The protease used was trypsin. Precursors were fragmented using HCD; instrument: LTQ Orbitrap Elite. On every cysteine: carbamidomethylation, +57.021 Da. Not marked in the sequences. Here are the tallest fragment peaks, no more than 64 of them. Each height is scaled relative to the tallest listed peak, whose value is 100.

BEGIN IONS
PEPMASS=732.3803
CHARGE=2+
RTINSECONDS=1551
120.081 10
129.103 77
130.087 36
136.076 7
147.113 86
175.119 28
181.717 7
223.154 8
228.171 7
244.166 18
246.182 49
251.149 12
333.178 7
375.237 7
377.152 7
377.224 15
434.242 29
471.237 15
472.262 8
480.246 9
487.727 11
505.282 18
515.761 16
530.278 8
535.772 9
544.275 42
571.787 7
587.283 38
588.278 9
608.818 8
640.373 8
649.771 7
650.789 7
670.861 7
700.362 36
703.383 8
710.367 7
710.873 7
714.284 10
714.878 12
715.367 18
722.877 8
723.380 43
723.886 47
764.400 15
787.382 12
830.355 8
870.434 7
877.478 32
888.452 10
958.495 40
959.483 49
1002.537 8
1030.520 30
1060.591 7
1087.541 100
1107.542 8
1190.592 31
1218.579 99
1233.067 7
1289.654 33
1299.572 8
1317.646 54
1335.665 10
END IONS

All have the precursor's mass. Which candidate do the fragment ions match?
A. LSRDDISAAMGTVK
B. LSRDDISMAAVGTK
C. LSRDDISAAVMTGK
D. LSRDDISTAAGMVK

D, LSRDDISTAAGMVK. Totals of matched b and y ions: 10 for A, 8 for B, 8 for C and 19 for D.

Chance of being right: 99%
Fragment assignments: 129.103 = y1-H2O+; 130.087 = y1-NH3+; 147.113 = y1+; 228.171 = y2-H2O+; 246.182 = y2+; 377.224 = y3+; 434.242 = y4+; 471.237 = b9-H2O++; 480.246 = b9++; 505.282 = y5+; 515.761 = b10++; 544.275 = b11++; 587.283 = b5+; 700.362 = b6+; 723.380 = prec-H2O++; 723.886 = prec-H2O++ isotope; 764.400 = y8+; 870.434 = b8-H2O+; 877.478 = y9+; 888.452 = b8+; 959.483 = b9+; 1030.520 = b10+; 1087.541 = b11+; 1107.542 = y11+; 1190.592 = a12+; 1218.579 = b12+; 1289.654 = a13+; 1317.646 = b13+